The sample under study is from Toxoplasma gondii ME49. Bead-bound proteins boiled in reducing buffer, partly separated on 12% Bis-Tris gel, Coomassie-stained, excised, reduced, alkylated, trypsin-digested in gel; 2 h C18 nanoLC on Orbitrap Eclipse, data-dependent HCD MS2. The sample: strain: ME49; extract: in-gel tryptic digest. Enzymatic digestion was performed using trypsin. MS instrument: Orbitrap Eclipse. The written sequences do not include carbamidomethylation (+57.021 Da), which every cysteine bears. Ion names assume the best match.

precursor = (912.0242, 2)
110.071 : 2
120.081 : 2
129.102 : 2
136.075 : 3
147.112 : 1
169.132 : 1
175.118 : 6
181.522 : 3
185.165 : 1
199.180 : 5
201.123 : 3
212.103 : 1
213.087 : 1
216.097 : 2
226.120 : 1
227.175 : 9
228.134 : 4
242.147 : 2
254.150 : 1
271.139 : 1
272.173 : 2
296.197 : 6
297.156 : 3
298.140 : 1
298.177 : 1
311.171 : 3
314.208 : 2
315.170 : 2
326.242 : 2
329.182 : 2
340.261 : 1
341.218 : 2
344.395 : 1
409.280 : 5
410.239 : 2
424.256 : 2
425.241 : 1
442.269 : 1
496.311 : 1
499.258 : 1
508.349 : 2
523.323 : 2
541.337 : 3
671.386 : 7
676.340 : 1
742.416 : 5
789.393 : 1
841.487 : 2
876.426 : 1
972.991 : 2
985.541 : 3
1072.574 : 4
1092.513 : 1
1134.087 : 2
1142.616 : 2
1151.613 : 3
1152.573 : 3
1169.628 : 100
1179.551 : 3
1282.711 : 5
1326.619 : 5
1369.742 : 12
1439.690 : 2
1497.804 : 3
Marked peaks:
175.118 y1 +R
671.386 y6
742.416 y7 +A
841.487 y8 +V
985.541 y10 +GS
1072.574 y11 +S
1169.628 y12 +P
1282.711 y13 +L
1369.742 y14 +S
1497.804 y15 +Q
227.175 b2 +LL
326.242 b3 +V
541.337 b5 +QS
1151.613 y12-H2O
523.323 b5-H2O
199.180 a2
201.123 internal SL
216.097 internal QS
228.134 internal VQ
298.177 internal SLP
311.171 internal QSL-H2O
329.182 internal QSL
341.218 internal LVQ
Matches:
* LLVQSLPSGSVAPTLNAR (confidence 99%)
PTMs: none
Elemental formula: C80H139N23O25
Calculated monoisotopic mass: 1822.0312 Da
Share of listed intensity explained: 69%
Cleavages seen: 11 of 17
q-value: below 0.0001
Order not fixed by the main ion series: G9-S10, P13-A17